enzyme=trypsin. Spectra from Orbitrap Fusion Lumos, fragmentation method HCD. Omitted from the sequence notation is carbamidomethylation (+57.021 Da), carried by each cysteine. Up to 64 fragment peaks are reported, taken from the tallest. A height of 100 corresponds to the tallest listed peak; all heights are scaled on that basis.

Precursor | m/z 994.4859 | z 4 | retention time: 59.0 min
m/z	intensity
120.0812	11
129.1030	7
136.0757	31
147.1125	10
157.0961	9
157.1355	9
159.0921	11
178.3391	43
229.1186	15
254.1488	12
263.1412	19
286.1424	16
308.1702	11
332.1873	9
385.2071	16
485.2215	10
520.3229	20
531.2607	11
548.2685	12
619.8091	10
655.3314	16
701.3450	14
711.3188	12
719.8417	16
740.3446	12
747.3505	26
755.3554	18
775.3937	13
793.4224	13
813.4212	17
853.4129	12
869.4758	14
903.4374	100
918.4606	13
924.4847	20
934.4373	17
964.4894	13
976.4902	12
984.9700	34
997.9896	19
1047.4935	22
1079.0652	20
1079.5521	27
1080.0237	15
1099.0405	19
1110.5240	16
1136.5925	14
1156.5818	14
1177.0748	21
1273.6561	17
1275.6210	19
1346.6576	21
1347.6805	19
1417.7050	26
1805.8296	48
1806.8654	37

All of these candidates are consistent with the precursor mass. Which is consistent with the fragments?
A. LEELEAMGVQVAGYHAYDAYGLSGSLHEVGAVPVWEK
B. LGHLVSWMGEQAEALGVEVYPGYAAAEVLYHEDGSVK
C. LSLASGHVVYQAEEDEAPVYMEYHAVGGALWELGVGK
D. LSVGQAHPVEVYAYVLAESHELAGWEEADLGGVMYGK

It is B, LGHLVSWMGEQAEALGVEVYPGYAAAEVLYHEDGSVK. The number of matched b and y ions is 2 for A, 19 for B, 2 for C and 1 for D.

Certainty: very strong, 99%
Marked peaks: 147.11 [y1] | 934.44 [y8] | 1047.49 [y9] | 1275.62 [y11] | 1346.66 [y12] | 1417.71 [y13] | 903.44 [y17++] | 984.97 [y18++] | 1099.04 [y20++] | 1177.07 [y22++] | 308.17 [b3] | 520.32 [b5] | 793.42 [b7] | 924.48 [b8] | 1110.52 [b10] | 619.81 [b11++] | 655.33 [b12++] | 719.84 [b13++] | 755.36 [b14++] | 129.10 [y1-H2O] | 711.32 [b13-NH3++] | 157.10 [internal-GV] | 229.12 [internal-VE] | 263.14 [internal-VY] | 385.21 [internal-AEAL] | 136.08 [imm. Y] | 159.09 [imm. W]